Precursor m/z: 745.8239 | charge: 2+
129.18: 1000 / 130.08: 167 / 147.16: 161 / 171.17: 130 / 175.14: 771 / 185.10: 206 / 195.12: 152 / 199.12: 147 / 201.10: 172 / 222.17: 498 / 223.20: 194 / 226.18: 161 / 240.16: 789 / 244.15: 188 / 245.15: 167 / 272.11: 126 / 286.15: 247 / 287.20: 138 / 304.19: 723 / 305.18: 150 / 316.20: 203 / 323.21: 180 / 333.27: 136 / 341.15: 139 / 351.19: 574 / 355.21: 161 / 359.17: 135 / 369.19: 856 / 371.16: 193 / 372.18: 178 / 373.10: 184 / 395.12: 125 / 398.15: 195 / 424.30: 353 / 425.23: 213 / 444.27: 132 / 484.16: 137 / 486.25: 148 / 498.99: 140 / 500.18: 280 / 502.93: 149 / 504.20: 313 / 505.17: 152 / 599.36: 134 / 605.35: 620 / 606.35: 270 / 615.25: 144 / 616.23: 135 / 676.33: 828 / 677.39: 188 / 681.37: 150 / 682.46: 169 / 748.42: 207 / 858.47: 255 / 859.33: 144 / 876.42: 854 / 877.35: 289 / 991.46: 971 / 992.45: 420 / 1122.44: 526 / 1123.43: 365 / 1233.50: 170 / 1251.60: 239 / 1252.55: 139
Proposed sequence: [Ammonia-loss]-QKEMDEAATAEER, probability 0.99
PTMs: ammonia loss on the N-terminus | Share of listed intensity explained: 60% | Protein: Eukaryotic translation initiation factor 4 gamma 1 (Eif4g1, Q6NZJ6) | Observed mass: 1489.633 Da | Order not shown by the fragments: Q1-K2, E6-A7, A10-E11
Ions assigned:
129.18: 1000 (unassigned) / 130.08: 167 (unassigned) / 147.16: 161 (unassigned) / 171.17: 130 (unassigned) / 175.14: 771 (y1) / 185.10: 206 (unassigned) / 195.12: 152 (unassigned) / 199.12: 147 (unassigned) / 201.10: 172 (unassigned) / 222.17: 498 (b2-H2O) / 223.20: 194 (unassigned) / 226.18: 161 (unassigned) / 240.16: 789 (b2) / 244.15: 188 (unassigned) / 245.15: 167 (unassigned) / 272.11: 126 (unassigned) / 286.15: 247 (y2-H2O) / 287.20: 138 (unassigned) / 304.19: 723 (y2) / 305.18: 150 (unassigned) / 316.20: 203 (unassigned) / 323.21: 180 (unassigned) / 333.27: 136 (unassigned) / 341.15: 139 (a3) / 351.19: 574 (b3-H2O) / 355.21: 161 (unassigned) / 359.17: 135 (unassigned) / 369.19: 856 (b3) / 371.16: 193 (unassigned) / 372.18: 178 (unassigned) / 373.10: 184 (unassigned) / 395.12: 125 (unassigned) / 398.15: 195 (unassigned) / 424.30: 353 (unassigned) / 425.23: 213 (unassigned) / 444.27: 132 (unassigned) / 484.16: 137 (unassigned) / 486.25: 148 (y4-H2O) / 498.99: 140 (unassigned) / 500.18: 280 (b4) / 502.93: 149 (unassigned) / 504.20: 313 (y4) / 505.17: 152 (unassigned) / 599.36: 134 (unassigned) / 605.35: 620 (y5) / 606.35: 270 (y5 isotope) / 615.25: 144 (b5) / 616.23: 135 (unassigned) / 676.33: 828 (y6) / 677.39: 188 (y6 isotope) / 681.37: 150 (unassigned) / 682.46: 169 (unassigned) / 748.42: 207 (unassigned) / 858.47: 255 (unassigned) / 859.33: 144 (unassigned) / 876.42: 854 (y8) / 877.35: 289 (y8 isotope) / 991.46: 971 (y9) / 992.45: 420 (y9 isotope) / 1122.44: 526 (y10) / 1123.43: 365 (y10 isotope) / 1233.50: 170 (y11-H2O) / 1251.60: 239 (y11) / 1252.55: 139 (y11 isotope)

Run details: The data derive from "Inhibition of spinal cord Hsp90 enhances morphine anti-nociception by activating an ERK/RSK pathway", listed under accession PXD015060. Material from Mus musculus was analysed. Conditions of this sample: material: spinal cord lysate; extract: SDS-PAGE gel slice, in-gel trypsin digest. MS used: Orbitrap Fusion Lumos. The fragment scans are low resolution (about ±0.5 m/z).